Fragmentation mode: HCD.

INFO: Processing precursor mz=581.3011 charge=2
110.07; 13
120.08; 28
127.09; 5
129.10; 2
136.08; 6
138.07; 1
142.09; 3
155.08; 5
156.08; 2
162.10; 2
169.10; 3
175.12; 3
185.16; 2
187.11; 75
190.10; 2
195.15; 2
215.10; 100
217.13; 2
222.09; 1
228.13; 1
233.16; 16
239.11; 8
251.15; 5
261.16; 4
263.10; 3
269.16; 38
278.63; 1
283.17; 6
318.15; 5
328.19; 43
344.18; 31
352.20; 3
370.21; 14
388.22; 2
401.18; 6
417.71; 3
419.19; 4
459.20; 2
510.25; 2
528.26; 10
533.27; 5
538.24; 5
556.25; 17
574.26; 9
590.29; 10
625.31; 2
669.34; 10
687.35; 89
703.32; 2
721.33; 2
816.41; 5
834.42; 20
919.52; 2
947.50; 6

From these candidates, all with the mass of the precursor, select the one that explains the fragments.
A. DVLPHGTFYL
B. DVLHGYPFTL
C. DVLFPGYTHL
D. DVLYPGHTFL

C; DVLFPGYTHL.

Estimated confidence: 99%
Ion assignments:
m/z 269.16: y2 +HL
m/z 370.21: y3 +T
m/z 533.27: y4 +Y
m/z 590.29: y5 +G
m/z 687.35: y6 +P
m/z 344.18: y6(2+)
m/z 834.42: y7 +F
m/z 417.71: y7(2+)
m/z 947.50: y8 +L
m/z 215.10: b2 +DV
m/z 328.19: b3 +L
m/z 251.15: y2-H2O
m/z 352.20: y3-H2O
m/z 669.34: y6-H2O
m/z 816.41: y7-H2O
m/z 187.11: a2
m/z 127.09: PG-CO internal
m/z 155.08: PG internal
m/z 233.16: LF-CO internal
m/z 239.11: TH internal
m/z 261.16: LF internal
m/z 318.15: PGY internal
m/z 419.19: PGYT internal
m/z 459.20: GYTH internal
m/z 556.25: PGYTH internal
m/z 110.07: imm H
m/z 120.08: imm F
m/z 136.08: imm Y